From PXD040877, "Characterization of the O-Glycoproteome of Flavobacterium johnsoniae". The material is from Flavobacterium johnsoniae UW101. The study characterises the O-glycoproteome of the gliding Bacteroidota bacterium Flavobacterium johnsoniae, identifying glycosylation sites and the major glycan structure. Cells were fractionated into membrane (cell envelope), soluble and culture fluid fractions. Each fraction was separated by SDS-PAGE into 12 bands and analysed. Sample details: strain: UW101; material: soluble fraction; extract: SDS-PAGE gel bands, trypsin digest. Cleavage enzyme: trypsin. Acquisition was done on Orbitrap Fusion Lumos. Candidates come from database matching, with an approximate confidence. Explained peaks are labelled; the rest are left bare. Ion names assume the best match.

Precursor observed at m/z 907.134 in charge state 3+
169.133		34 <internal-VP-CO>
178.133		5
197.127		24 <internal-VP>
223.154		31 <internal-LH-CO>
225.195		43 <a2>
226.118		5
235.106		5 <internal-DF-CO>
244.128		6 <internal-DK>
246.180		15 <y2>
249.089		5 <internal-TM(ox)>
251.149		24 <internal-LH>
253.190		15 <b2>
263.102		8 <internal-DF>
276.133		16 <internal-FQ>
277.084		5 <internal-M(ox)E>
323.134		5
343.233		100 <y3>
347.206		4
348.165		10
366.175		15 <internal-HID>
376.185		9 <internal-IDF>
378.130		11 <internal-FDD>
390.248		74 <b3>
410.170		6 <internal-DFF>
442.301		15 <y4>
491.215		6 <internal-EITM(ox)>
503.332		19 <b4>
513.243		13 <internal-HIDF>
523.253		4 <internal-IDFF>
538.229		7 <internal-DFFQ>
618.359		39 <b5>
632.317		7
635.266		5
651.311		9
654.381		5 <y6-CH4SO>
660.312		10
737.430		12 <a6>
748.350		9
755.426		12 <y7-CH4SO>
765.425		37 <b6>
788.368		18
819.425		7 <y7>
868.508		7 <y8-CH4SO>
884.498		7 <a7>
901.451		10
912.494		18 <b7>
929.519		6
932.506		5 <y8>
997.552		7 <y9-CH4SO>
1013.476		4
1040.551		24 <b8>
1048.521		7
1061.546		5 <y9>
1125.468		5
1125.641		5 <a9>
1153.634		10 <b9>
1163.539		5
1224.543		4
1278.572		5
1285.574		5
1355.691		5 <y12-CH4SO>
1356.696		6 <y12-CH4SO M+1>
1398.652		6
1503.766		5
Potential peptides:
1. (+26)-ILHIDFFQLFDDKEITM(ox)EVPVK (strong, 90%)
Bonds covered: 14 of 21 | From protein: Large ribosomal subunit protein bL25 (rplY, A5FKV4) | Position in protein: 86-107 | Order not shown by the fragments: I1-L2, F10-K13, T16-E18, V21-K22